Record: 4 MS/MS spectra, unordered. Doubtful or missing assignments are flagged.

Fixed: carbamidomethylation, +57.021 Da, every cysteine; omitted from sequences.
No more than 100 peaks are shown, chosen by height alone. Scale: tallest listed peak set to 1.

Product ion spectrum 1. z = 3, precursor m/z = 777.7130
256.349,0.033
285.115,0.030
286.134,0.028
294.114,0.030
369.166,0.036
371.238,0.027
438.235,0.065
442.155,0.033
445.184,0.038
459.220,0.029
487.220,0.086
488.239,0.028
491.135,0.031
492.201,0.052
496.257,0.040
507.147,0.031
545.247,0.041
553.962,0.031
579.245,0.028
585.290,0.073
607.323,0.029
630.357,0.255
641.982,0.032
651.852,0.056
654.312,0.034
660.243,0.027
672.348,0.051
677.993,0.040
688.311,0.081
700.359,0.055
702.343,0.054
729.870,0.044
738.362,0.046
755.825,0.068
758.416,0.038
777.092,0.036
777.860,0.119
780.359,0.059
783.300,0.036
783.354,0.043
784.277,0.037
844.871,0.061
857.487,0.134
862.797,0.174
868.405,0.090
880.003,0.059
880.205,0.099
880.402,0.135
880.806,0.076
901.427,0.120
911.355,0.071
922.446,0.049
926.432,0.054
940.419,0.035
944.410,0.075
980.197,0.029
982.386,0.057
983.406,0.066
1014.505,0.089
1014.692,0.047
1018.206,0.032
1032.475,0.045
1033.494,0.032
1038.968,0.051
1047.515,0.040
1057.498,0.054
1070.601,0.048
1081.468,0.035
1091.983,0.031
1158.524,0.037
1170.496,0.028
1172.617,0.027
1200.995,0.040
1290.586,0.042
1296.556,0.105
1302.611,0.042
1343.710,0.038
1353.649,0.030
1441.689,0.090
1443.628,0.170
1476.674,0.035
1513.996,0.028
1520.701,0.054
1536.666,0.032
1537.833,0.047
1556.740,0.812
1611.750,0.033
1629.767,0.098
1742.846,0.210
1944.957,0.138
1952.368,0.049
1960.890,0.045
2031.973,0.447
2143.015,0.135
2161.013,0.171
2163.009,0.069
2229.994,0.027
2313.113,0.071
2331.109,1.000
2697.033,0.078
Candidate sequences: none found

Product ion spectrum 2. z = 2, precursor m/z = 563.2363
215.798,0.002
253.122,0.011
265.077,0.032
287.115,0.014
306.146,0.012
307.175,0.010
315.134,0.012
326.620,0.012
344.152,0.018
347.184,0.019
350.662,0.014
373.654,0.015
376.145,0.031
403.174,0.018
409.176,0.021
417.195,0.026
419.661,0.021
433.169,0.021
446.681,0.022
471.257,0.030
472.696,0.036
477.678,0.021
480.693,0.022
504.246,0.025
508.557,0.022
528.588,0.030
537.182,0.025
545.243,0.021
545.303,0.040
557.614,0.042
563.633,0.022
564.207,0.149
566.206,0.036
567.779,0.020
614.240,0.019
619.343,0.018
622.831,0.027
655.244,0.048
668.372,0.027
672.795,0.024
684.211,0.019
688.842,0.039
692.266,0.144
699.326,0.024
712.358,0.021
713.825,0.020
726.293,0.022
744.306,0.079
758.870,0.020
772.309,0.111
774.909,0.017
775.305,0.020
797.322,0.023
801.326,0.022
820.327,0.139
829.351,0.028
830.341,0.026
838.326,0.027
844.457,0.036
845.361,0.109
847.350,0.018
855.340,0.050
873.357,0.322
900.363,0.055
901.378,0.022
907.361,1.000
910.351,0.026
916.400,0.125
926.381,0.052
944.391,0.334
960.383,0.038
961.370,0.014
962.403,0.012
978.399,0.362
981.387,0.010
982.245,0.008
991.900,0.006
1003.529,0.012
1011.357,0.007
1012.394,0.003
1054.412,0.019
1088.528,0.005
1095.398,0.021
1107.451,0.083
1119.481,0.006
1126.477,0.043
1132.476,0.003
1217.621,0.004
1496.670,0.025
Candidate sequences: no confident match

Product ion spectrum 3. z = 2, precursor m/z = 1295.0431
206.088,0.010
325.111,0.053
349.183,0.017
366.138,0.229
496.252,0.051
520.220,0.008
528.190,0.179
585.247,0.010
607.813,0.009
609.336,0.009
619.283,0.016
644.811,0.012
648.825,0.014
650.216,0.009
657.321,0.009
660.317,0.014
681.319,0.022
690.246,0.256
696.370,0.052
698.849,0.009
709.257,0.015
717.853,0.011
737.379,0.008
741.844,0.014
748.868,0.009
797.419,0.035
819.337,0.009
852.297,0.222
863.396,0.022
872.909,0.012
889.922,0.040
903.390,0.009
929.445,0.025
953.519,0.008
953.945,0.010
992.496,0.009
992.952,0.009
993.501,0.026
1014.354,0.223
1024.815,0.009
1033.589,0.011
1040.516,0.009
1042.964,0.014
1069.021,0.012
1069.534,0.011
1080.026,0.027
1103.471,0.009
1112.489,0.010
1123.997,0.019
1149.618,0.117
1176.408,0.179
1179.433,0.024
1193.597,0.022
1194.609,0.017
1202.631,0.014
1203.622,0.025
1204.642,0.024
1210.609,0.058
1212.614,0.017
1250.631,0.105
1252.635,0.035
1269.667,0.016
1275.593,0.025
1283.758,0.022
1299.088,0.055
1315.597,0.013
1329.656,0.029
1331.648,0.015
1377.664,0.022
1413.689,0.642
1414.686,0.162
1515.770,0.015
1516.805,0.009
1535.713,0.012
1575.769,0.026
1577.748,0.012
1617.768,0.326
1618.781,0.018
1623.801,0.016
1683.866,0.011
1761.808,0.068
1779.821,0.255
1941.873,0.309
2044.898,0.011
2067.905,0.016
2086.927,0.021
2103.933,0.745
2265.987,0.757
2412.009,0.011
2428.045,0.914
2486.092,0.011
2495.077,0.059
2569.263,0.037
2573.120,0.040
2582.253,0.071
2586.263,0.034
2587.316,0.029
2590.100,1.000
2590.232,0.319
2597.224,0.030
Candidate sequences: no reliable match

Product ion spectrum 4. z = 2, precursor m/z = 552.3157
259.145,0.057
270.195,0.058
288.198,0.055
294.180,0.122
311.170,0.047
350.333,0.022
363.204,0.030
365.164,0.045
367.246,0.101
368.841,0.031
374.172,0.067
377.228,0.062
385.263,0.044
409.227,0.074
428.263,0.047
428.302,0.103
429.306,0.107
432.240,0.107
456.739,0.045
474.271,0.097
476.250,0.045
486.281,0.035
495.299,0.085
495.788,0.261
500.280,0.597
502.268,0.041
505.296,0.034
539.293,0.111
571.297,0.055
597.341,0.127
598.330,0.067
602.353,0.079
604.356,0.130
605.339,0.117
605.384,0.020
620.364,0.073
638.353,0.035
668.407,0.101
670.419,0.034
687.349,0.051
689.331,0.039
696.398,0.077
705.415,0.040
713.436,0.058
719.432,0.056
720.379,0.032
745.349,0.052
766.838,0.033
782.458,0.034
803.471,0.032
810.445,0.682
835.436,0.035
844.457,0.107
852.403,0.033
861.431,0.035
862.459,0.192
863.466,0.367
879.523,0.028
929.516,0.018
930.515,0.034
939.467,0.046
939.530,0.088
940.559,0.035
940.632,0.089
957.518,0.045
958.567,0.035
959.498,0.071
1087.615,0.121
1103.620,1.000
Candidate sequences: no confident match

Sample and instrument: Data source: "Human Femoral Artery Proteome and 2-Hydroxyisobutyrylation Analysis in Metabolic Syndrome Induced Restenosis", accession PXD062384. The sample comes from Homo sapiens. Digested with trypsin. The experiment used timsTOF Pro as its mass spectrometer. Processing: isotope clusters collapsed and converted to charge 1; other peaks left as measured.